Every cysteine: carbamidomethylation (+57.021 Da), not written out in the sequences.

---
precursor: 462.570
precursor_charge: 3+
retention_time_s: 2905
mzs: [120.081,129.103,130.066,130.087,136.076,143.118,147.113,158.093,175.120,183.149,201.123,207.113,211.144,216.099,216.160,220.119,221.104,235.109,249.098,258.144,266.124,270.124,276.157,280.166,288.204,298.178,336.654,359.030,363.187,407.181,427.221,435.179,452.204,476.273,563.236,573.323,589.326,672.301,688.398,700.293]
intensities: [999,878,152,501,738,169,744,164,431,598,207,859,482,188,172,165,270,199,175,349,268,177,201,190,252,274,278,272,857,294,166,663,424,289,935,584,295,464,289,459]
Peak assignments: 147.113 [y1+], 276.157 [y2+], 363.187 [y3+], 476.273 [y4+], 573.323 [y5+], 435.179 [b3+], 563.236 [b4+], 700.293 [b5+], 129.103 [y1-H2O+], 130.087 [y1-NH3+], 258.144 [y2-H2O+], 130.066 [y2-NH3++], 270.124 [a2+], 407.181 [a3+], 672.301 [a5+], 280.166 [PLS-H2O internal], 298.178 [PLS internal], 427.221 [PLSE internal], 452.204 [WHQ internal]
Candidate peptides:
#1 (pyro)-QWHQHIPLSEK [very strong]
Cleavages seen: 8 of 10
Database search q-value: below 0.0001
Source protein: Acetyltransferase (PMI2873, B4EZB3)
Position in protein: 164-174
Organism: Proteus mirabilis

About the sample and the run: The study's record names Candida albicans and Proteus mirabilis HI4320. Conditions of this sample: strain: HI4320; medium: KBM cell culture medium; treatment: none (unconditioned medium); time: 5 h. Digestion: trypsin. Acquired on Q Exactive HF.